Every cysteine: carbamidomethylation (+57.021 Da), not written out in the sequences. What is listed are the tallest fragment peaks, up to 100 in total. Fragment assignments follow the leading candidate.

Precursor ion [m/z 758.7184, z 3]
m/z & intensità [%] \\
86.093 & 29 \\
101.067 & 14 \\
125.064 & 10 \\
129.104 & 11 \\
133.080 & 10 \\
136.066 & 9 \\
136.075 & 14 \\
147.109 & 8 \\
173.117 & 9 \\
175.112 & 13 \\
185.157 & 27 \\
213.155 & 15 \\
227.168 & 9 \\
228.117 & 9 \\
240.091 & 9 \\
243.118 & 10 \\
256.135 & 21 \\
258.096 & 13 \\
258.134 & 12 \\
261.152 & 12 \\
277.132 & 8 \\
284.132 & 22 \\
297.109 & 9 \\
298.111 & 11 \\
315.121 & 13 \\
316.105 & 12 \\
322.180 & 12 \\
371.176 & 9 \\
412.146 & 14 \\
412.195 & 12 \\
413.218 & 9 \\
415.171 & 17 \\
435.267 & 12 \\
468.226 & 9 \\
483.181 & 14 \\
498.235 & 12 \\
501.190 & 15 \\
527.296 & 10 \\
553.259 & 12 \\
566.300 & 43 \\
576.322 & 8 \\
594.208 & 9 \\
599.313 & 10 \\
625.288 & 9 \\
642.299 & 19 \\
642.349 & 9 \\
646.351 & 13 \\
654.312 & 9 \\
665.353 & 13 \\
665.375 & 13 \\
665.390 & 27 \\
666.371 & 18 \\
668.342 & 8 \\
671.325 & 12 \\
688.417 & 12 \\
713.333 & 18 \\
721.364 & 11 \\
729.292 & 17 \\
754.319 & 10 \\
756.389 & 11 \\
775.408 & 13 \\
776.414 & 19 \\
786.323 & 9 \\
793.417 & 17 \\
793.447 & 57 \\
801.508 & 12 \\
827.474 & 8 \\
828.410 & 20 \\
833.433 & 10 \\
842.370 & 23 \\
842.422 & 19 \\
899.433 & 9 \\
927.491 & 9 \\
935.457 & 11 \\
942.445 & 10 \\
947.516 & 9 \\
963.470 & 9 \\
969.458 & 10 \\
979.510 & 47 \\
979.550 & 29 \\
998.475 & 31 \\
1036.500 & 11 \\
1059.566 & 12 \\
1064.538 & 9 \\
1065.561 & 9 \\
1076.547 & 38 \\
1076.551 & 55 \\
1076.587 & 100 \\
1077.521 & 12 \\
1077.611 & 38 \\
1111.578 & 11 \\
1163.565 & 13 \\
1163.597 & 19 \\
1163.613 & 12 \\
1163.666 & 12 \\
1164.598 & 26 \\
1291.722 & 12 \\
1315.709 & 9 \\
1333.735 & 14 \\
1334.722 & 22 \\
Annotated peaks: 322.180: y2 +FR; 435.267: y3 +L; 566.300: y4 +M; 665.375: y5 +V; 793.447: y6 +Q; 979.510: y7 +W; 1076.587: y8 +P; 1163.597: y9 +S; 213.155: b2 +IV; 642.299: b6; 713.333: b7 +A; 842.370: b8 +E; 998.475: b10 +VG; 1111.578: b11 +L; 776.414: y6-NH3; 1315.709: y11-H2O; 625.288: b6-NH3; 412.195: int(PWQ); 1164.598: y9 M+1
Putative IDs:
  IVEGQDAEVGLSPWQVMLFR, 90%
Calculated mass: 2273.1514 Da; Backbone bonds with an ion: 13 of 19; Species: Bos taurus; Observed mass: 2273.133 Da; Stretches of unproven order: I1-V2, E3-D6, V9-G10, F19-R20

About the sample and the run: Sample conditions: organism: Helicobacter pylori. Protease for the digest: trypsin.